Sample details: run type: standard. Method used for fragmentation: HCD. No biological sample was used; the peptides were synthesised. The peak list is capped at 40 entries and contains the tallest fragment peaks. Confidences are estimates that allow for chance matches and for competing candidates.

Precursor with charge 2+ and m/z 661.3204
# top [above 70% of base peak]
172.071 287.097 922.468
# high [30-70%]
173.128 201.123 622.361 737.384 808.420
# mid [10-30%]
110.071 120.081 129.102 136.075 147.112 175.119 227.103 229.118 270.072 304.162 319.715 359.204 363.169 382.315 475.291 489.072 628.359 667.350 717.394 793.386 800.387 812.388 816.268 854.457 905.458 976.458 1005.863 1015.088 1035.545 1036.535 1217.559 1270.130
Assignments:
147.112 y1
475.291 y4
622.361 y5
737.384 y6
808.420 y7
922.468 y8
1035.545 y9
172.071 b2
287.097 b3
129.102 y1-H2O
270.072 b3-NH3
201.123 internal DI-CO
229.118 internal DI
363.169 internal FSQ
120.081 Imm-F
Possible identities:
- NGDINADFSQLK, confident
Mods: none; Monoisotopic mass: 1320.6310 Da; Precursor error: -3.6 ppm; Bonds covered: 8 of 11; Neutral mass: 1320.626 Da